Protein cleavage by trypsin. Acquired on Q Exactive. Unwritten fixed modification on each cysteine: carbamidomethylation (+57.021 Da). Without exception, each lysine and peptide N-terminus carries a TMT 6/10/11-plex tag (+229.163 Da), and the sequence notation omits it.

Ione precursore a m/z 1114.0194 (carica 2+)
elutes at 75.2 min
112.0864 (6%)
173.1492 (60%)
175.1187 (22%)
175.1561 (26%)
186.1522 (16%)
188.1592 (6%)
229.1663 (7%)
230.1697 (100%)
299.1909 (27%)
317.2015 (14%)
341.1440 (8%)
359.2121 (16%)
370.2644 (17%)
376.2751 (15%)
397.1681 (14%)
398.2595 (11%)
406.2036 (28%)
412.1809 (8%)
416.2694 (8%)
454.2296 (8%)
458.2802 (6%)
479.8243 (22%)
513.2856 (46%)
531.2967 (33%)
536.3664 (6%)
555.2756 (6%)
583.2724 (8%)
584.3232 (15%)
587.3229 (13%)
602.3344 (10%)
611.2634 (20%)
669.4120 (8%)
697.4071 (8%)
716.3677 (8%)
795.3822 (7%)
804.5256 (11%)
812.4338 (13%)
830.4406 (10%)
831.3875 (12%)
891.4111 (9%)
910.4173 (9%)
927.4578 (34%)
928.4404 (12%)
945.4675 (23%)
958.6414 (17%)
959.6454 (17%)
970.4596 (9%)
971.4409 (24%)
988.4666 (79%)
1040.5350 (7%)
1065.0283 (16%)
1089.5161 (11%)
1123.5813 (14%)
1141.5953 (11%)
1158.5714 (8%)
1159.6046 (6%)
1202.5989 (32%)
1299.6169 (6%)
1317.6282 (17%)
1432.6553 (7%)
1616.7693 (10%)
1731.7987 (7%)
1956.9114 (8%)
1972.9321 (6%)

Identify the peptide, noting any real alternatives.
S[Phospho]VDALDDLTPPSTAESGSR
Estimated confidence: 99%
Other candidates: none found

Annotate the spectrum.
mz,ion
175.1187,y1
406.2036,y4
891.4111,y9
988.4666,y10
1089.5161,y11
1202.5989,y12
1317.6282,y13
1432.6553,y14
1616.7693,y16
1731.7987,y17
397.1681,b1
611.2634,b3
795.3822,b5
910.4173,b6
970.4596,y10-H2O
971.4409,y10-NH3
1299.6169,y13-H2O
398.2595,b2-H3PO4
513.2856,b3-H3PO4
584.3232,b4-H3PO4
697.4071,b5-H3PO4
812.4338,b6-H3PO4
927.4578,b7-H3PO4
1040.5350,b8-H3PO4
1141.5953,b9-H3PO4
583.2724,a3
1065.0283,prec-H3PO4++
454.2296,PPSTA internal
112.0864,immonium R-NH3
230.1697,whole tag

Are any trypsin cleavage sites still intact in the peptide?
It has none.

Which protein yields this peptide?
Lipolysis-stimulated lipoprotein receptor (LSR, Q86X29), residues 493 to 511.

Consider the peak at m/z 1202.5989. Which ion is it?
mz=1202.5989; ion=y12; description=the last 12 residues (LTPPSTAESGSR), charge 1+

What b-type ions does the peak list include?
b1, b3, b5 and b6.